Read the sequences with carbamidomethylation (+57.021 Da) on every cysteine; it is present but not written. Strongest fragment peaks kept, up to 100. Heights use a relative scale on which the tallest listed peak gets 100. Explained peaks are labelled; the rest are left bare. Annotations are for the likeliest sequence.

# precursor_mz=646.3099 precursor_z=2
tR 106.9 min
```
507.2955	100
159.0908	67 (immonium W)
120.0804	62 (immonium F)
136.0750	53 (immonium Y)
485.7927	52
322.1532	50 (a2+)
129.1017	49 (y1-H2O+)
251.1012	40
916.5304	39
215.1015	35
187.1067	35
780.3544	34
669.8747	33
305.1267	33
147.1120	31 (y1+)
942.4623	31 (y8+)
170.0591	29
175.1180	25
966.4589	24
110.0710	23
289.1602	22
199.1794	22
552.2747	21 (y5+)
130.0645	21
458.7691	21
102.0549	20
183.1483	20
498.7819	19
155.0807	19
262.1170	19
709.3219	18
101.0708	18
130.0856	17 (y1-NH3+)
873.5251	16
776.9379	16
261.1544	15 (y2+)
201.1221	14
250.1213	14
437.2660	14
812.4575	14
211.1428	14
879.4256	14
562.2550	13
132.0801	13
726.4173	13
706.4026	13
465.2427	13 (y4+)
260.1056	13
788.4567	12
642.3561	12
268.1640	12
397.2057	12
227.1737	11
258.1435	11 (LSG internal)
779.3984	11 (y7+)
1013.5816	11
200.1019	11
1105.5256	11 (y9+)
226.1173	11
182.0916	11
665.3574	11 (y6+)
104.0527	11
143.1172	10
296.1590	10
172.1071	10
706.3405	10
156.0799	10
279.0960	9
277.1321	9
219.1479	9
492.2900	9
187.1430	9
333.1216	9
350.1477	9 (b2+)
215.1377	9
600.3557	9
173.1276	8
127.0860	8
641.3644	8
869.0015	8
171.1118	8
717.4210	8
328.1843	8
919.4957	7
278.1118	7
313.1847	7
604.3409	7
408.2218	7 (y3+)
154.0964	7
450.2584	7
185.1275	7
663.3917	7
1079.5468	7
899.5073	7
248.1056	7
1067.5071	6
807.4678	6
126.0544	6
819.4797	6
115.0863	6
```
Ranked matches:
1. WYYNLSGFNK (99%)
Molecular formula: C63H82N14O16 | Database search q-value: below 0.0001 | Organism: Sparus aurata | Neutral mass: 1290.605 Da | Residues whose order the peaks leave open: none

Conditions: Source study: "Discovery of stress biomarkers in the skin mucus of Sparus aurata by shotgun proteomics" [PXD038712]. Sample: Sparus aurata. Recorded for this sample: material: skin mucus; treatment: hypoxia. Proteolysis: trypsin. Instrument used: Q Exactive.